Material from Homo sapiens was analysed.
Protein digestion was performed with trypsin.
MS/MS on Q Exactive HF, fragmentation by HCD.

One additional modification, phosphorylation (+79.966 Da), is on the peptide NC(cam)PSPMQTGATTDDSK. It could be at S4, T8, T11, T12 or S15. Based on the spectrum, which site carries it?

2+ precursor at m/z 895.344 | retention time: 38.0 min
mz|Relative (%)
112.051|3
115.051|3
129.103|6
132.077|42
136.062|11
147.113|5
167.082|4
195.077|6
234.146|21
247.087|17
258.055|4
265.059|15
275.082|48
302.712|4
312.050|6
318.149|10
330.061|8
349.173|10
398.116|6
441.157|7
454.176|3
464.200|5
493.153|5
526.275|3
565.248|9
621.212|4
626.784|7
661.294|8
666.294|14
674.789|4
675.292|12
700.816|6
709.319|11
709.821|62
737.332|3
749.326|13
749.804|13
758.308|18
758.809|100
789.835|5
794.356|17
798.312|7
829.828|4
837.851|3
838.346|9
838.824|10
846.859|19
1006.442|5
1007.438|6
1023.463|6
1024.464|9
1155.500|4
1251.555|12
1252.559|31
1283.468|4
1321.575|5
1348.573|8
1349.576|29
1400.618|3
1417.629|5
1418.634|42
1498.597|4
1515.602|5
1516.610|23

The site turns out to be S4: NC(cam)PS(ph)PMQTGATTDDSK. The fragment evidence, y_10 at 1023.463 and y_12 at 1251.555, agrees with S4 but not with T8. A modification at S4 accounts for y_6 at 666.294, y_8 at 794.356 and y_12 at 1251.555, whereas one at T11 does not. Looking at y_6 at 666.294, y_8 at 794.356 and y_12 at 1251.555, the match is with S4, not with T12.

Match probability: 0.99
Peaks accounted for: y_1-H2O 129.103, y_1 147.113, y_2 234.146, a_2 247.087, b_2-NH3 258.055, b_2 275.082, y_3 349.173, b_4-H3PO4 441.157, y_4 464.200, internal PS(ph)PM 493.153, y_5 565.248, internal PS(ph)PMQ 621.212, y_6 666.294, y_14-H3PO4++ 709.319, y_7 737.332, y_14++ 758.308, y_8 794.356, y_10-NH3 1006.442, y_10 1023.463, y_12 1251.555, y_14-H3PO4 1417.629, y_14 1515.602